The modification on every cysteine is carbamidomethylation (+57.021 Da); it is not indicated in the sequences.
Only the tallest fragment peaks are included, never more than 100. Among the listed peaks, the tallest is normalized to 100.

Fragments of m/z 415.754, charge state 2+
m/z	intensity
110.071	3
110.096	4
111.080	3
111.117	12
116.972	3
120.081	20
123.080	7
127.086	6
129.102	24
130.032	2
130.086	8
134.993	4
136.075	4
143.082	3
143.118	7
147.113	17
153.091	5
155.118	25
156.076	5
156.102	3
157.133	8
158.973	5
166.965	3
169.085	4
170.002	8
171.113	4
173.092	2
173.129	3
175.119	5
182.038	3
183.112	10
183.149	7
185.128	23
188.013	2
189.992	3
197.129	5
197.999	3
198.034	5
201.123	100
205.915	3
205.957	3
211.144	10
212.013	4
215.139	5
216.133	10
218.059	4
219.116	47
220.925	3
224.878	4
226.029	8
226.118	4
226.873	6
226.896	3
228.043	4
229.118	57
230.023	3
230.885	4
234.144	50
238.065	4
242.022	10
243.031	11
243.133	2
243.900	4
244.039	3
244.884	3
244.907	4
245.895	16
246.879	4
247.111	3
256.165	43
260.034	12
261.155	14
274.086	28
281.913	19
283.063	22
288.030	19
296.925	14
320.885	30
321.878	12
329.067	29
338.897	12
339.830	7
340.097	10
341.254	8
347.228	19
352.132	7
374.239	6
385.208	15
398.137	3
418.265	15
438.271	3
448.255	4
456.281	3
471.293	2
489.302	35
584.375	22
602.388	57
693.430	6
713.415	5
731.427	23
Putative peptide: VEIAAISK (prob. 0.99)
Mods: none
Formula: C37H67N9O12
Monoisotopic mass: 829.4909 Da
Matched intensity: 43%
Backbone bonds with an ion: 7 of 7
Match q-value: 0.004
Observed mass: 829.493 Da
Stretches of unproven order: none
Labelled peaks:
147.11,y1
234.14,y2
347.23,y3
418.27,y4
489.30,y5
602.39,y6
731.43,y7
229.12,b2
129.10,y1-H2O
130.09,y1-NH3
216.13,y2-H2O
471.29,y5-H2O
584.38,y6-H2O
713.42,y7-H2O
201.12,a2
256.17,internal IAA
385.21,internal EIAA

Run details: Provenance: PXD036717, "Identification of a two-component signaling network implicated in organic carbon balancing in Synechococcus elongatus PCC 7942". The sample comes from Synechococcus elongatus PCC 7942 = FACHB-805. The sample: strain: PCC 7942; material: cells; genotype: sucrose export strain (CscB-SPS); extract: streptavidin-enriched biotinylated proteins; comparison: ManS-APEX2 bait versus parent strain without fusion. Protease for the digest: trypsin. The instrument used was Q Exactive. Fragment m/z values are singly charged equivalents where a charge could be assigned, and as recorded otherwise.